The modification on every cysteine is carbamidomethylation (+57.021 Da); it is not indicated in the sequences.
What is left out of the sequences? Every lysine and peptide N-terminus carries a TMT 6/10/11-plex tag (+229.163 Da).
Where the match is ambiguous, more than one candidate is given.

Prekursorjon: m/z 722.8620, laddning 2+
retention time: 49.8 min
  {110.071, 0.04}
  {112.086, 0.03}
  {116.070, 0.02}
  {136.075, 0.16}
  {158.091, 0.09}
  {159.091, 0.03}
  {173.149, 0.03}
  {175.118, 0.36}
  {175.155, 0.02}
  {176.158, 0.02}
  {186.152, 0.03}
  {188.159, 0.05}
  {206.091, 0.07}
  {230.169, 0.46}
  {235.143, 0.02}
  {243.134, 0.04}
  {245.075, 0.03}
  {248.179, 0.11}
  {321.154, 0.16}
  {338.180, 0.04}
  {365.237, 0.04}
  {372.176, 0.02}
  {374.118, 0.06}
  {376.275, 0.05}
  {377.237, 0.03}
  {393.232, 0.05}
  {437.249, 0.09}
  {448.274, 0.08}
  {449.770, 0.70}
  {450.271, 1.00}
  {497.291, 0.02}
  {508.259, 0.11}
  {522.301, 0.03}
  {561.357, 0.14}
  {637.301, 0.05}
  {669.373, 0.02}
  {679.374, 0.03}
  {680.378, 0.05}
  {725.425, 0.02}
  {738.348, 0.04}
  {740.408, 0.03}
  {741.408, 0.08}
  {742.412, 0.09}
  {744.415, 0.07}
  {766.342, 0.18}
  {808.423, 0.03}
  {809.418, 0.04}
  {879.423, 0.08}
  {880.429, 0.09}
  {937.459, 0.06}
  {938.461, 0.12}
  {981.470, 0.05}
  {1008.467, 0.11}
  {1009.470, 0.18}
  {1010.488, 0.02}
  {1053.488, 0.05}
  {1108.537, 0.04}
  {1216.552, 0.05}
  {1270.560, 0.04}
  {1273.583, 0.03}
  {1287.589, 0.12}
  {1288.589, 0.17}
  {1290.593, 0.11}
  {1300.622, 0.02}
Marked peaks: y1 (175.118) | y2 (338.180) | y3 (437.249) | y5 (679.374) | y6 (808.423) | y7 (937.459) | b1 (393.232) | b2 (508.259) | b3 (637.301) | b4 (766.342) | b5 (879.423) | b6 (1008.467) | y1-NH3 (158.091) | y2-NH3 (321.154) | a1 (365.237) | a4 (738.348) | int EEI (372.176) | int DEE (374.118) | imm. R-NH3 (112.086) | imm. Y (136.075) | cleaved tag (230.169)
Best candidate: YDEEIEVYR
Certainty: 0.99
PTMs: only the fixed ones | Formula: C62[13C]4H98N13[15N]O22 | Share of listed intensity explained: 36% | From protein: Transmembrane protein 201 (Tmem201, A2A8U2) | Residues: 146-154 | Taxon: Mus musculus | Order not shown by the fragments: none

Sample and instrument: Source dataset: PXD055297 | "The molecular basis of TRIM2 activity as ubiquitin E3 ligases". Species in the dataset: Homo sapiens and Mus musculus. The study identifies ubiquitination substrates of the E3 ligase TRIM2 with ubiquitin-specific proximity labelling and TMT proteomics in transfected HEK293-T cells, maps TMEM106B ubiquitination sites and interactors, and profiles the full proteome of wild type versus TRIM2/TRIM3 double knockout mouse stem cell-derived neurons. Protease used: trypsin. Ions fragmented via HCD.